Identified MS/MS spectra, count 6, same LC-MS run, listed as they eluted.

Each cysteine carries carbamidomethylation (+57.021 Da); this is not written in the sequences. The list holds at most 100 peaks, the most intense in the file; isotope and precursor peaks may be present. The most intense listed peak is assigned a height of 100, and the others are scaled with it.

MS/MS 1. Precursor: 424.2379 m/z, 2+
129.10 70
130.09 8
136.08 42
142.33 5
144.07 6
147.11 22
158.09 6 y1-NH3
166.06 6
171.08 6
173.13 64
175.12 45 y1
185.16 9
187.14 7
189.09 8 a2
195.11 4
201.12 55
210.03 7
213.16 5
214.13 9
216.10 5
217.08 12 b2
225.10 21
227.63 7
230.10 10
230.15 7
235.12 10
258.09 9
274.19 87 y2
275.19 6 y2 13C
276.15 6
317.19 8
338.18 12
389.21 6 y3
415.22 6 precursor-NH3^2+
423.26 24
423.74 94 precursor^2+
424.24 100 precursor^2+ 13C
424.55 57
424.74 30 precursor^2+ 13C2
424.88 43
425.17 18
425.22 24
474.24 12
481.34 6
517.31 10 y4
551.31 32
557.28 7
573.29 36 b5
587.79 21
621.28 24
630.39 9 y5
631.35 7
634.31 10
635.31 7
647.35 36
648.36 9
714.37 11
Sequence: DTIKDVR as its M+1 isotope
Confidence: very strong
Modifications: none; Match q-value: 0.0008; Source protein: Coactosin (DDB_G0277615, Q75JY8); Observed mass: 846.461 Da (M+1 peak); Order not shown by the fragments: D1-T2

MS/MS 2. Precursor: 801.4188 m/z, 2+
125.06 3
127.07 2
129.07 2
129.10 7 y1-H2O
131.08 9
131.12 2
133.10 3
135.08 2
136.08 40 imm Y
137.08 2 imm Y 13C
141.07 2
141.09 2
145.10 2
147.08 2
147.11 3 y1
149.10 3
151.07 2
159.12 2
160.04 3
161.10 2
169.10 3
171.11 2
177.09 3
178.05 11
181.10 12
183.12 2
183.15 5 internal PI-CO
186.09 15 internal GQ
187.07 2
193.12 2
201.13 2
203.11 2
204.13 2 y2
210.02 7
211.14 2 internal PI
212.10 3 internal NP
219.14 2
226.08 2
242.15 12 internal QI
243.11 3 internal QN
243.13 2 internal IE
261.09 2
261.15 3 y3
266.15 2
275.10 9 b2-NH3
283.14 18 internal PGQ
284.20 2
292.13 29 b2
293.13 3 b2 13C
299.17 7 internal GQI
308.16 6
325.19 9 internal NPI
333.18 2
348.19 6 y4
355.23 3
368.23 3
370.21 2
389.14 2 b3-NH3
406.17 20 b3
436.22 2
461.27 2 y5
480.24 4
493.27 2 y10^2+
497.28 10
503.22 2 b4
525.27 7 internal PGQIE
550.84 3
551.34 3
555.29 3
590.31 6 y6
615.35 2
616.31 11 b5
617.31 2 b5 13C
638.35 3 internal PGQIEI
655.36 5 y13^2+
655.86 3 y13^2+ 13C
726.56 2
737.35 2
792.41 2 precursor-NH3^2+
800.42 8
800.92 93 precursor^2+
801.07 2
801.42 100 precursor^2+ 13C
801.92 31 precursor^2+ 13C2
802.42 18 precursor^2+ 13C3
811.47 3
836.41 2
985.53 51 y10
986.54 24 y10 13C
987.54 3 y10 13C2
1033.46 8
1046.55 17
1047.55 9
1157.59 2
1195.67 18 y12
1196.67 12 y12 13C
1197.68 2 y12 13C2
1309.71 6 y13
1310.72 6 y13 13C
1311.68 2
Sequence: YQNPIPGQIEISGGK as its M+1 isotope
Confidence: very strong
Modifications: none; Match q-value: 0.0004; Source protein: Stromal cell-derived factor 2-like protein (DDB_G0284847, Q54P23); Observed mass: 1600.823 Da (M+1 peak); Order not shown by the fragments: Y1-Q2, P6-I9

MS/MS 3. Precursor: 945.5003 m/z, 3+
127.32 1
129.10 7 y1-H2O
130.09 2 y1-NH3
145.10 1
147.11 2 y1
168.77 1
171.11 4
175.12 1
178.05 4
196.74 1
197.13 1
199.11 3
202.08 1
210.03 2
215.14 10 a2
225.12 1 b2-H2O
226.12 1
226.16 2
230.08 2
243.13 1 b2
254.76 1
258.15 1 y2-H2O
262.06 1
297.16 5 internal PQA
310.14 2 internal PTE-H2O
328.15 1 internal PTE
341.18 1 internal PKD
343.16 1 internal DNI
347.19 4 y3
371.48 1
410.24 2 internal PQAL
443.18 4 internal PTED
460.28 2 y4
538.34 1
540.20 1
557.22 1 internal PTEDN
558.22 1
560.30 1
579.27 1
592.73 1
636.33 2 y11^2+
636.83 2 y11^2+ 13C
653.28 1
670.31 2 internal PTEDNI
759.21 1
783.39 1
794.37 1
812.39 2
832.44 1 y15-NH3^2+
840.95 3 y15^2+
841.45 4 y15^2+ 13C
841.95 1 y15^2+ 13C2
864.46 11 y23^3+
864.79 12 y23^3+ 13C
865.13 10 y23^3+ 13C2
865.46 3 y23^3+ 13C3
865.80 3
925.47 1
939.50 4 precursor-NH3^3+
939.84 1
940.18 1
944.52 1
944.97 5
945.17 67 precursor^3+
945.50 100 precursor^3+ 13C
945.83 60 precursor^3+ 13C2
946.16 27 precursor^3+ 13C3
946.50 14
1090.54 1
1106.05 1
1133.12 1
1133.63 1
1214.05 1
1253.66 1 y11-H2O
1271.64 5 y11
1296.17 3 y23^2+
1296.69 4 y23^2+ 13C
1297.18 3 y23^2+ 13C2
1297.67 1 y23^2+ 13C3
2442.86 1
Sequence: ELPTEDNILKPQALPKDEINDIAEK as its M+1 isotope
Confidence: strong
Modifications: none; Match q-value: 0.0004; Source protein: B box-type domain-containing protein (DDB_G0283255, Q54RD1); Observed mass: 2833.479 Da (M+1 peak); Order not shown by the fragments: E1-L2, P3-K10, P11-L14, P15-D21, A23-E24

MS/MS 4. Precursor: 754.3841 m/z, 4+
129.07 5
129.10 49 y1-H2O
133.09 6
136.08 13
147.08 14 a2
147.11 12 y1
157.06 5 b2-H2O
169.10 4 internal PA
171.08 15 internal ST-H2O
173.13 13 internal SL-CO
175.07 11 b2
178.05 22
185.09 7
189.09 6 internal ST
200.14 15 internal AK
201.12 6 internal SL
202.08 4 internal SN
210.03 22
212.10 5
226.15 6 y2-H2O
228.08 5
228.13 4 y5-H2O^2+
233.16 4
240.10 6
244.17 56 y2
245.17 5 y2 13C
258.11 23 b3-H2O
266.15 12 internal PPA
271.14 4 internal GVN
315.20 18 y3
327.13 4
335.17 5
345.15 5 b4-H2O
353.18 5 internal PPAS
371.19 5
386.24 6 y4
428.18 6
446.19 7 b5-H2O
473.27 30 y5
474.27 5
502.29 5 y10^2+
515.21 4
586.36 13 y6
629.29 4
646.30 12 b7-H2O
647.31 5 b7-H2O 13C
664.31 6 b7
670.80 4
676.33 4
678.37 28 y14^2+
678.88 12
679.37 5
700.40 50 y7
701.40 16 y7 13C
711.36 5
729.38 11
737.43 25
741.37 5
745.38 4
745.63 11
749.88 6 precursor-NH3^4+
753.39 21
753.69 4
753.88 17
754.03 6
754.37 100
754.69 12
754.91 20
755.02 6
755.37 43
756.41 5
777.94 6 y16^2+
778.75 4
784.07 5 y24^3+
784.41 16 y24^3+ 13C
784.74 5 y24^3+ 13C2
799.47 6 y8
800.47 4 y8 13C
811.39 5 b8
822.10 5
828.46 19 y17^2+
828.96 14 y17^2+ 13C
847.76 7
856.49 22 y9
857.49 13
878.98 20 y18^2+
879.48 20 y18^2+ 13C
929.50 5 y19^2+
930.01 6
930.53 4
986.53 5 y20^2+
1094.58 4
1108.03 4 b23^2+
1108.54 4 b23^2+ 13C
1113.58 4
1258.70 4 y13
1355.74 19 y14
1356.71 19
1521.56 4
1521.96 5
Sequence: SSTSTSLFGSSNTTTAKPPASFGVNLSAAPK as its M+1 isotope
Confidence: very strong
Modifications: none; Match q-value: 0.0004; Source protein: Nuclear pore complex protein DDB_G0274915 (DDB_G0274915, Q555D2); Observed mass: 3013.507 Da (M+1 peak); Order not shown by the fragments: T3-L7, G9-S11, A16-K17, P19-S21

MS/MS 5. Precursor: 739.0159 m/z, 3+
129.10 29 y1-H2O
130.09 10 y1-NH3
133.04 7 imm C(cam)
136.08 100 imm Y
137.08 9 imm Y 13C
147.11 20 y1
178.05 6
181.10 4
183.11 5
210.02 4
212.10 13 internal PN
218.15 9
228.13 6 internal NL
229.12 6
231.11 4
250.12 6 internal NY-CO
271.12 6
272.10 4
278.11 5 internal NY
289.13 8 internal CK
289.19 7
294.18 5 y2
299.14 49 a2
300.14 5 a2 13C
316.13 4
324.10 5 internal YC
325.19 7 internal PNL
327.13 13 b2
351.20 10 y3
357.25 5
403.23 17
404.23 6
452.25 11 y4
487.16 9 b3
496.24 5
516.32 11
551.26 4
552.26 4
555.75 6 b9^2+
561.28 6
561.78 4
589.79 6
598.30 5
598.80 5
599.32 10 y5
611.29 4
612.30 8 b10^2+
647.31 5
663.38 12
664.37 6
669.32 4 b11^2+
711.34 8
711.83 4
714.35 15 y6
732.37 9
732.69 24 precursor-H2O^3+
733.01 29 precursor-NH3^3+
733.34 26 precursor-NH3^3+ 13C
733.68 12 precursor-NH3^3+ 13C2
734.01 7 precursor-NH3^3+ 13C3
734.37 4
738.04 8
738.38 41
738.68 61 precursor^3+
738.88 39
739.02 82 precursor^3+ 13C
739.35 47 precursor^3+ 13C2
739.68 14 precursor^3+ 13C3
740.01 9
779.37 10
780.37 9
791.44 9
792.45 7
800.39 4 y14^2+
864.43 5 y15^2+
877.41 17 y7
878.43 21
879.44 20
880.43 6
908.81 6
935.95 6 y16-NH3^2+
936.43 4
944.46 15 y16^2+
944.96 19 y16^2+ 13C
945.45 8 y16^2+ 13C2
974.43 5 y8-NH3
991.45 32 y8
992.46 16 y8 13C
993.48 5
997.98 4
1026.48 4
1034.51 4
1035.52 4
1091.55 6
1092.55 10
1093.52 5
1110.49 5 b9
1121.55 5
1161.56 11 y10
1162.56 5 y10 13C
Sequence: YYCKPNLNGLNYDFTGFK as its M+1 isotope
Confidence: very strong
Modifications: only the fixed ones; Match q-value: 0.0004; Source protein: MRH domain-containing protein (DDB_G0275195, Q553Z2); Observed mass: 2214.026 Da (M+1 peak); Order not shown by the fragments: P5-N8

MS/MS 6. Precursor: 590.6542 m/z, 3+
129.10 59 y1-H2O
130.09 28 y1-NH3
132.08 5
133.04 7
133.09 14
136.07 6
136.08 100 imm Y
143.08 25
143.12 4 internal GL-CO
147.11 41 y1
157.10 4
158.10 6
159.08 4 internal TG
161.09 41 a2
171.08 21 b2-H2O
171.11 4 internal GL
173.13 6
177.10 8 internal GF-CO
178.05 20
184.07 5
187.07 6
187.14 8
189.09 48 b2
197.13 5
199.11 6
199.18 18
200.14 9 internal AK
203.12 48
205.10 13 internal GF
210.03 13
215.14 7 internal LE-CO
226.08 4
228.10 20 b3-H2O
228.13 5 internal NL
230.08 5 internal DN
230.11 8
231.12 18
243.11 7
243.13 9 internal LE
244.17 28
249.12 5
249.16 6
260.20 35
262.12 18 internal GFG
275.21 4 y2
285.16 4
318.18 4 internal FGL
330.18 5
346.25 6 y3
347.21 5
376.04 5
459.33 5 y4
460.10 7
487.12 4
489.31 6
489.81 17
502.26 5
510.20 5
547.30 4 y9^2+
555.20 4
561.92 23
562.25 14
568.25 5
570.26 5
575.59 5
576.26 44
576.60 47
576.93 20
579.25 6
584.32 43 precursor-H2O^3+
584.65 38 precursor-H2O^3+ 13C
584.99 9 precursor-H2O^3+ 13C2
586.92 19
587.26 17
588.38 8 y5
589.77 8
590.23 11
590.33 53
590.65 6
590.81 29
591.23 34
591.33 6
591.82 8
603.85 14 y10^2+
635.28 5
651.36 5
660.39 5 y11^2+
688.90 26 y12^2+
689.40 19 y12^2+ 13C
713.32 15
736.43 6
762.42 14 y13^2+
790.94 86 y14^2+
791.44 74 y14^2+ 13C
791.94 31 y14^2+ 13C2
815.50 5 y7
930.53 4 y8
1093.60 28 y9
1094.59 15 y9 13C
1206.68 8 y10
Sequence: STGFGLIYDNLEIAKK as its M+1 isotope
Confidence: very strong
Modifications: none; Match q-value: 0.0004; Source protein: Small ribosomal subunit protein eS24 (rps24, Q75K27); Observed mass: 1768.941 Da (M+1 peak); Order not shown by the fragments: S1-T2, N10-L11

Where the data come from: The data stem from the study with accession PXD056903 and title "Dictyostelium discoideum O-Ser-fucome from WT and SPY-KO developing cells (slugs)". Material from Dictyostelium discoideum was analysed. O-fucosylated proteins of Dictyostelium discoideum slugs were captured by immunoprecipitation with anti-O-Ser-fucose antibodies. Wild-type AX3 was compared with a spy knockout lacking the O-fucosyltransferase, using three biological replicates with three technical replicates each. The sample: strain: AX3; genotype: wild type; treatment: immunoprecipitation with anti-O-Ser-fucose antibody; extract: anti-FOS immunoprecipitate. Protein cleavage by trypsin. Recorded with HCD fragmentation (instrument: Q Exactive Plus).